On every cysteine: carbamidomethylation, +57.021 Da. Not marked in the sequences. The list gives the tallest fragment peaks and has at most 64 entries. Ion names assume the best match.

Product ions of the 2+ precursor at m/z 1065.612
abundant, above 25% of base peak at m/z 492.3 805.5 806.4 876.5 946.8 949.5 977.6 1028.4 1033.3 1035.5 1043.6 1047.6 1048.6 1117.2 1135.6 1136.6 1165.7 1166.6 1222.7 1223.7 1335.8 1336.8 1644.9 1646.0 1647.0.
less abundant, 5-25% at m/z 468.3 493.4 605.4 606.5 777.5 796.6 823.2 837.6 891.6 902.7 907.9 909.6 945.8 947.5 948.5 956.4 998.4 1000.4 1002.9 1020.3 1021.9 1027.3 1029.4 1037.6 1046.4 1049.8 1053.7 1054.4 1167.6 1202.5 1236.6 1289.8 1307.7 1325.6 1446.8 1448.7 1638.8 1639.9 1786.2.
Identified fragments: 492.3 is y4+; 605.4 is y5+; 805.5 is y7+; 876.5 is y8+; 977.6 is y9+; 1135.6 is y11+; 1222.7 is y12+; 1335.8 is y13+; 1448.7 is y14+; 1644.9 is y16+; 823.2 is y16++; 1325.6 is b14+; 1638.8 is b17+; 468.3 is b5-H2O+; 777.5 is b8-H2O+; 1048.6 is b11-H2O+; 1236.6 is b13-H2O+; 1307.7 is b14-H2O+; 806.4 is y7+ iso1; 1049.8 is b11-H2O+ iso1; 1136.6 is y11+ iso1; 1223.7 is y12+ iso1; 1336.8 is y13+ iso1; 1639.9 is b17+ iso1; 1646.0 is y16+ iso1
Proposed peptide: DVLSAPVIISASTASLLFLGR, 0.99
Modifications: none
Calculated monoisotopic mass: 2129.2096 Da
Share of listed intensity explained: 51%
Taxon: Ceratopteris richardii
Peptide ends: one end was not made by the enzyme

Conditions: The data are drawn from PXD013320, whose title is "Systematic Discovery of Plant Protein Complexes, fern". The material is from Ceratopteris richardii. The sample: run type: fraction series; material: frond extract; extract: native extract, size exclusion chromatography. Proteins were cut into peptides with trypsin. Which instrument? Orbitrap Fusion. Fragment m/z values are accurate only to about 0.5.